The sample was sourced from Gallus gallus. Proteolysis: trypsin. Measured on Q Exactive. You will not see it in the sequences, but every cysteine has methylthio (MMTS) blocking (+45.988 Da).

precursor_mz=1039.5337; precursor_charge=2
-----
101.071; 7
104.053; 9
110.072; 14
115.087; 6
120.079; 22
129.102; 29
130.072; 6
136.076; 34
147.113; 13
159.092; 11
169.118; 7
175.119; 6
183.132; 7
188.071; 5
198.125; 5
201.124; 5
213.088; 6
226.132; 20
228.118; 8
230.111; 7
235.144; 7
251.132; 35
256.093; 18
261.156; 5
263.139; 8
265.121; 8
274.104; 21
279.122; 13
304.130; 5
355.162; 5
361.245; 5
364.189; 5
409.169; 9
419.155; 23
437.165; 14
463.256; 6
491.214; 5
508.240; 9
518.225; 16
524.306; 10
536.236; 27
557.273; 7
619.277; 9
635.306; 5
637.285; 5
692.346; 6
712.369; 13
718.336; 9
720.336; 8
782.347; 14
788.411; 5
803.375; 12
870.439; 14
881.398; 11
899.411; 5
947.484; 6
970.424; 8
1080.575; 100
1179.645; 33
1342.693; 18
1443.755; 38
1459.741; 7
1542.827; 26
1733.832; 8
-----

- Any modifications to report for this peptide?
  No, there is none to report.

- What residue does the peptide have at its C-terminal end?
  Lysine, K.

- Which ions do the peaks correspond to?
  147.113 is y1 +K, 361.245 is y3 +TI, 524.306 is y4 +Y, 712.369 is y6 +GM, 870.439 is y8 +SA, 1080.575 is y10 +PL, 1179.645 is y11 +V, 1342.693 is y12 +Y, 1443.755 is y13 +T, 1542.827 is y14 +V, 274.104 is b3 +DGT, 437.165 is b4 +Y, 536.236 is b5 +V, 635.306 is b6 +V, 899.411 is b8 +TY, 129.102 is y1-18, 256.093 is b3-18, 419.155 is b4-18, 518.225 is b5-18, 718.336 is b7-18, 881.398 is b8-18, 409.169 is a4, 508.240 is a5, 201.124 is internal VT, 235.144 is internal YV-28, 263.139 is internal YV, 364.189 is internal TYV, 463.256 is internal TYVV, 557.273 is internal PLSAGM, 104.053 is imm. M, 136.076 is imm. Y

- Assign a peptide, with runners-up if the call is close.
  - DGTYVVTYVPLSAGMYTIK (99%)

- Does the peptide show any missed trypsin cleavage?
  It has none.

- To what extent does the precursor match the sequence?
  The mass error is +4.2 ppm, as the calculated m/z is 1039.5294.

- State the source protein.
  Filamin B (FLNB, A0A1D5NYG3), residues 1206 to 1224 (other genes whose proteins hold it: 1).

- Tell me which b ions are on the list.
  b3, b4, b5, b6 and b8.